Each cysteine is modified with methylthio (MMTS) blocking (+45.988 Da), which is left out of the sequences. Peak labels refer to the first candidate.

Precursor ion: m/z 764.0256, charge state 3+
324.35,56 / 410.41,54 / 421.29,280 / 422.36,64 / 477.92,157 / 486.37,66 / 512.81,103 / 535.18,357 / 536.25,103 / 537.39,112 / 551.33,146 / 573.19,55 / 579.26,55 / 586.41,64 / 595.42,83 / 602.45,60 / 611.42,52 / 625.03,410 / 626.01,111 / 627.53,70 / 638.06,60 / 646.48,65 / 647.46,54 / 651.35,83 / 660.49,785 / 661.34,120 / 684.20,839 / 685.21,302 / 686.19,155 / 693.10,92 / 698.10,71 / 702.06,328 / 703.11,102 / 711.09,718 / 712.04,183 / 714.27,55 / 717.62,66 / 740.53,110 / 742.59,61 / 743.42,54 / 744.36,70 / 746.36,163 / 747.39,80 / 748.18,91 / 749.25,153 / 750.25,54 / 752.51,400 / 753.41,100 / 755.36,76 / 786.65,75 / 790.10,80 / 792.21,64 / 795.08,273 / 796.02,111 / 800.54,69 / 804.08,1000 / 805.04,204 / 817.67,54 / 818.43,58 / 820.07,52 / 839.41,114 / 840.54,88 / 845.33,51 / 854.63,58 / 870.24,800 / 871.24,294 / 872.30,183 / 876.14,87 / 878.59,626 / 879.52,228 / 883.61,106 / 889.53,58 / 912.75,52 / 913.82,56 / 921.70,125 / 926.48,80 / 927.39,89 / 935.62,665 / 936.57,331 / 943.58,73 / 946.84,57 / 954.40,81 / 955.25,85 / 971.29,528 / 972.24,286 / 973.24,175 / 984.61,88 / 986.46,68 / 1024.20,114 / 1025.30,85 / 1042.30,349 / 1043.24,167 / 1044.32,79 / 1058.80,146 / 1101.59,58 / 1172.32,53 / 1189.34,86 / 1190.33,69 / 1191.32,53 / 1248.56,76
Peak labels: y_4 at 535.18 | y_5 +C at 684.20 | y_6 +W at 870.24 | y_7 +T at 971.29 | y_8 +A at 1042.30 | y_9 +F at 1189.34 | y_9++ at 595.42 | b_7 at 740.53 | b_8 +V at 839.41 | b_9++ +D at 477.92 | b_10 +F at 1101.59 | b_10++ at 551.33 | b_11 +F at 1248.56 | b_11++ at 625.03 | b_12++ +A at 660.49 | b_13++ +T at 711.09 | b_14++ +W at 804.08 | b_15++ +C at 878.59 | b_16++ +N at 935.62 | b_12-H2O++ at 651.35 | b_13-H2O++ at 702.06 | b_14-H2O++ at 795.08 | b_16-H2O++ or a_9 at 926.48 | y_17++ or b_18++ at 1058.80 | y_4 M+1 at 536.25 | y_5 M+1 at 685.21 | y_6 M+1 at 871.24 | y_7 M+1 at 972.24 | y_8 M+1 at 1043.24 | y_9 M+1 at 1190.33
Top candidate: SSKKPVIVDFFATWCNPCR [confident, 99%]
Mods: only the fixed ones
Chemical formula: C102H156N26O26S4
Precursor error: -0.8 ppm
Intensity explained: 60%
Precursor neutral mass: 2289.055 Da
Stretches of unproven order: S1-I7, P17-R19

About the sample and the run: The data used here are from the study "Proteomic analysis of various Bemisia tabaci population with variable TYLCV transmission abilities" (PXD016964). This one is from Bemisia tabaci. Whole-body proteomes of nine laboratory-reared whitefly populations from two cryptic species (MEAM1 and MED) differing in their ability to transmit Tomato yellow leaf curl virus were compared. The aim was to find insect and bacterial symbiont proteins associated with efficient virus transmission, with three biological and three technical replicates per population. Experimental condition: material: whole adult insects; medium: cotton seedlings. Enzyme used for proteolysis: trypsin. Acquisition instrument: LTQ Orbitrap Velos. Fragment tolerance: 0.5 m/z.